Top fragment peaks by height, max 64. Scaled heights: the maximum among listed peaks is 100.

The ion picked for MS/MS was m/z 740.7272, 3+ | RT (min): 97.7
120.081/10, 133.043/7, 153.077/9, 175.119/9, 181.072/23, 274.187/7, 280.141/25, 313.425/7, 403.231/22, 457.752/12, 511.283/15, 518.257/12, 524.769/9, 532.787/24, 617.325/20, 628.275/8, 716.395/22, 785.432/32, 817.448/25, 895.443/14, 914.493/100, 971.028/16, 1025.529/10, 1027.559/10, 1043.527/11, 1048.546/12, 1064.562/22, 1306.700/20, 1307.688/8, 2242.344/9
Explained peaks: 175.119 [y1], 274.187 [y2], 403.231 [y3], 518.257 [y4], 617.325 [y5], 716.395 [y6], 817.448 [y7], 914.493 [y8], 457.752 [y8 2+], 971.028 [y17 2+], 181.072 [b1], 280.141 [b2], 1064.562 [b9], 532.787 [b9 2+], 1306.700 [b11], 1025.529 [y9-H2O], 153.077 [a1], 120.081 [Imm-F]
Best hit: [Carbamyl]-HVPRAVFVDLEPTVVDEVR [85%]
Mods: carbamylation on the N-terminus
Chemical formula: C99H158N28O30
Calculated mass: 2219.1699 Da
Precursor error: -4.5 ppm
Intensity explained: 73%
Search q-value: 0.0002
Observed mass: 2219.160 Da

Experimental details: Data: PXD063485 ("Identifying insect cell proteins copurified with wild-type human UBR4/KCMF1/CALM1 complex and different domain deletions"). Species sampled: Trichoplusia ni. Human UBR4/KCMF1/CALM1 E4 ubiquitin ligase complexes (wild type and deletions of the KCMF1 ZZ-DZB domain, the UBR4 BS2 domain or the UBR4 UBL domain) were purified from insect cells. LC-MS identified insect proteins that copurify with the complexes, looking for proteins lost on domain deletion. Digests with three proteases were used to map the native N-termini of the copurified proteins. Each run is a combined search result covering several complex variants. The sample: strain: High Five cells; material: purified recombinant human UBR4/KCMF1/CALM1 complex with copurified insect proteins; extract: HisTrap affinity and size-exclusion purification. The proteins were cleaved with trypsin. Data were collected with HCD fragmentation on Orbitrap Exploris 480.